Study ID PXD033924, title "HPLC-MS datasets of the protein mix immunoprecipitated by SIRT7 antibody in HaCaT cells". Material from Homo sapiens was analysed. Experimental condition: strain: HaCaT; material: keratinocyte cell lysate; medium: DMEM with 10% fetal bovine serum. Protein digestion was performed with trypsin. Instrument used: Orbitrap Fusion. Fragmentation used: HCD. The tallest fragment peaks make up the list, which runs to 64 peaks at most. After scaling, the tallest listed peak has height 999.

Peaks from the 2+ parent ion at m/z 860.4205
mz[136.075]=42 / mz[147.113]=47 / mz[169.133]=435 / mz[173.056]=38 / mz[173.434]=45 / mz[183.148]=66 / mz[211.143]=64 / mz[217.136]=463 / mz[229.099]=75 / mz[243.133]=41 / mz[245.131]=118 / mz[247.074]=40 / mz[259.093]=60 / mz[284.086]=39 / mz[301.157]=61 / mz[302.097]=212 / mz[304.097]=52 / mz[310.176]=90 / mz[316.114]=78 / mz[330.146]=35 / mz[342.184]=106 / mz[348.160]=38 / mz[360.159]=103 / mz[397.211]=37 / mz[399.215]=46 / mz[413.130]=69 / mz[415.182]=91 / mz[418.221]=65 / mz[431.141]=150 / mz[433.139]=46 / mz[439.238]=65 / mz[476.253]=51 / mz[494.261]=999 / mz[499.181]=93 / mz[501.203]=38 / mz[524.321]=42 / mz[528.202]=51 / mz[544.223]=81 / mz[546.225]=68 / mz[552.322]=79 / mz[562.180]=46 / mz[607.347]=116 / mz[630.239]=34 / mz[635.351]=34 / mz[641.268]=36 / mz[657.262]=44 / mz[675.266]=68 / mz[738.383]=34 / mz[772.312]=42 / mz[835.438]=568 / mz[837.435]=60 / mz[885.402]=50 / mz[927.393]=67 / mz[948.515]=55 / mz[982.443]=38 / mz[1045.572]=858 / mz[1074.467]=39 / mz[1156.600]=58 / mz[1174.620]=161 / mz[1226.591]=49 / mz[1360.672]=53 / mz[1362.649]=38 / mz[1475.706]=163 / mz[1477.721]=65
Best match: LMDGEEPLPMLPSYK, firm
Chemical formula: C77H122N16O24S2; Mass error: +0.3 ppm; Share of listed intensity explained: 78%; Stretches of unproven order: L1-M2, G4-E5
Explained peaks:
136.075,imm. Y
147.113,y1
173.056,internal DG
183.148,internal PL-28
211.143,internal PL
217.136,a2
229.099,internal PM
245.131,b2
247.074,internal MD
259.093,internal EE
284.086,internal DGE-18
302.097,internal DGE
304.097,internal MDG
310.176,y2
316.114,internal GEE
342.184,internal LPM
360.159,b3
397.211,y3
418.221,y7^2+
431.141,internal DGEE
433.139,internal MDGE
439.238,internal PLPM
476.253,y4-18
494.261,y4
546.225,b5
552.322,internal PLPML
607.347,y5
657.262,b6-18
675.266,b6
738.383,y6
772.312,b7
835.438,y7
885.402,b8
948.515,y8
982.443,b9
1045.572,y9
1156.600,y10-18
1174.620,y10
1226.591,b11
1360.672,y12
1475.706,y13